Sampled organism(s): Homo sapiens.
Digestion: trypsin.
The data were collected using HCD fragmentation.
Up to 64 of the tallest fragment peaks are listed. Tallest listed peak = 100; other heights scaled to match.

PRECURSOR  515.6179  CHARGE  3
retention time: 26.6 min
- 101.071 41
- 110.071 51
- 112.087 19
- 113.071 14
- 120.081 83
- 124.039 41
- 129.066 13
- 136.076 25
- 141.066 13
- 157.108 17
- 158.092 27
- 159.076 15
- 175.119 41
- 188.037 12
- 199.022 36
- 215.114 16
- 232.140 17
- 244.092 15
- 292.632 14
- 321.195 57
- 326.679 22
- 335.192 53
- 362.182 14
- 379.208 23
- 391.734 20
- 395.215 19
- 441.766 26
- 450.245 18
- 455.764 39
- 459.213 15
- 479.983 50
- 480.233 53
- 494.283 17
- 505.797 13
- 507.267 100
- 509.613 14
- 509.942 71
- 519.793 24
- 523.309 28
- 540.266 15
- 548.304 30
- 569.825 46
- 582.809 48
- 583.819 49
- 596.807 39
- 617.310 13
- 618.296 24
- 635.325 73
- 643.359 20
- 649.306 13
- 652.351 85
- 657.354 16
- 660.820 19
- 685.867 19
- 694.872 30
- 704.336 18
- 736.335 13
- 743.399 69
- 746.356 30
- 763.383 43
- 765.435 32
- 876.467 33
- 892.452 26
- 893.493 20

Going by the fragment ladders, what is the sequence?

The precursor has m/z 515.6179 and charge 3+, which gives a neutral mass of 1543.832 Da.

y ladder as read from the C-terminus, with water plus a proton (19.018) as the base:
y1 175.119: +156.101 = R
y2 232.140: +57.021 = G
y3 379.208: +147.068 = F
y4 450.245: +71.037 = A
y5 507.267: +57.022 = G
y6 635.325: +128.058 = Q
y7 763.383: +128.058 = Q
y8 876.467: +113.084 = L/I
MH+ exceeds the last y ion by 668.37, corresponding to an open gap

These steps get as far as {668.37}LQQGAFGR, leaving the gaps open. Any L could be I.

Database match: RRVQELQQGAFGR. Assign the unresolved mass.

Gap 668.37 -> RRVQE (668.372)
Whole peptide: calculated 1543.833 Da, measured 1543.832.

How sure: near certain
Peak assignments: 175.119: y1 | 232.140: y2 | 379.208: y3 | 450.245: y4 | 507.267: y5 | 635.325: y6 | 763.383: y7 | 876.467: y8 | 694.872: y12 2+ | 157.108: b2 2+ | 335.192: b5 2+ | 391.734: b6 2+ | 455.764: b7 2+ | 519.793: b8 2+ | 548.304: b9 2+ | 583.819: b10 2+ | 657.354: b11 2+ | 685.867: b12 2+ | 158.092: y1-NH3 | 215.114: y2-NH3 | 362.182: y3-NH3 | 618.296: y6-NH3 | 746.356: y7-NH3 | 523.309: b4-NH3 | 652.351: b5-NH3 | 326.679: b5-NH3 2+ | 765.435: b6-NH3 | 893.493: b7-NH3 | 509.613: precursor-H2O 3+ | 509.942: precursor-NH3 3+ | 129.066: int. GA | 101.071: immonium Q | 112.087: immonium R-NH3 | 120.081: immonium F